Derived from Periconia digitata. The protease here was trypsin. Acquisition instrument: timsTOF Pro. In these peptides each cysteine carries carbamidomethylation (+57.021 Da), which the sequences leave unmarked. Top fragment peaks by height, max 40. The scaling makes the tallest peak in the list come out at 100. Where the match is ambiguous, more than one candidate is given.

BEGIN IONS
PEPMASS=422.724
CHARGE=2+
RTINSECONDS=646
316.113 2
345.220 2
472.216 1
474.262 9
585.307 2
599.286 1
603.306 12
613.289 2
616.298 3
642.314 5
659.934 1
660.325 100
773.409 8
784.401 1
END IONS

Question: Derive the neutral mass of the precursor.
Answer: The neutral mass is 843.433 Da, from (m/z − 1.00728) × 2.

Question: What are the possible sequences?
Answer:
- ALGEEVAR (confidence 99%)

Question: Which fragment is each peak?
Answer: 345.22 -> y3, 474.26 -> y4, 603.31 -> y5, 660.33 -> y6, 773.41 -> y7, 642.31 -> y6-H2O, 316.11 -> GEE internal

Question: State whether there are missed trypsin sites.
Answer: Missed cleavages: none.

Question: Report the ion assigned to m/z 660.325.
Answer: The signal at m/z 660.325 corresponds to y6, namely the last 6 residues (GEEVAR), charge 1+.

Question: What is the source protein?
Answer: NAD-dependent epimerase/dehydratase domain-containing protein (PDIGIT_LOCUS12182, A0A9W4URJ1), residues 205 to 212.

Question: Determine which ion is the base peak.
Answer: The m/z 660.325 peak is y6, meaning the last 6 residues (GEEVAR), charge 1+.